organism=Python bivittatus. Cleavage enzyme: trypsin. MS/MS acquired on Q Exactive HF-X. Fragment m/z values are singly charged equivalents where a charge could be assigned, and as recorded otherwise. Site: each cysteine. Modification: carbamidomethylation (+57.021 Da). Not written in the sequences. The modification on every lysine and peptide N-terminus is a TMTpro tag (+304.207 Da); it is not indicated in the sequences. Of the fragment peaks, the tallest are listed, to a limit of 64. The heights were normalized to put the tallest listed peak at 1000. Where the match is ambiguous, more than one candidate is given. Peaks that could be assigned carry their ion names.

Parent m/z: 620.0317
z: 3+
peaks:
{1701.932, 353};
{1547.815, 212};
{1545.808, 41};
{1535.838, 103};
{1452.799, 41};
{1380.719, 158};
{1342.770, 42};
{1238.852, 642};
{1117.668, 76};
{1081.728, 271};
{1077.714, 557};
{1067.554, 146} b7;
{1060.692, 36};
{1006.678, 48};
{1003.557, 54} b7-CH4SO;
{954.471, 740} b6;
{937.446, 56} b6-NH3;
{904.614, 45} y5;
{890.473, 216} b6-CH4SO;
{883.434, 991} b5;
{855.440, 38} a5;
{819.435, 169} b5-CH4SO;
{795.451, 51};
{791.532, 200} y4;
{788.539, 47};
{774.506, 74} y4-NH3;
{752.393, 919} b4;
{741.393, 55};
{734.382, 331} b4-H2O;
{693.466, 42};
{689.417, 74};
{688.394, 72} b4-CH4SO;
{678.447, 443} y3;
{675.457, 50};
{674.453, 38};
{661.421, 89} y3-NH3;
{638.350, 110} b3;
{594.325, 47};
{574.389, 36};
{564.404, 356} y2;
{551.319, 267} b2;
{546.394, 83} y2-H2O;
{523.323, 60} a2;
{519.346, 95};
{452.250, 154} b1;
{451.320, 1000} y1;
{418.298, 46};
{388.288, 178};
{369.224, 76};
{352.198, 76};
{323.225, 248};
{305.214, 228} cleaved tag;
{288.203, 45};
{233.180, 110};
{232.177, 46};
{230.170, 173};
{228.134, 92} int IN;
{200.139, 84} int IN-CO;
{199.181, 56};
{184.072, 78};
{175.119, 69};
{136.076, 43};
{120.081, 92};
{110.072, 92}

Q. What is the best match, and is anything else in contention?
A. M(ox)VSNMAIINIK
Confidence: 99%
Not ruled out: -

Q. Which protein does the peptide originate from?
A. Alpha-2-macroglobulin (LOC103057914, A0A9F5J5F3), residues 1363 to 1373.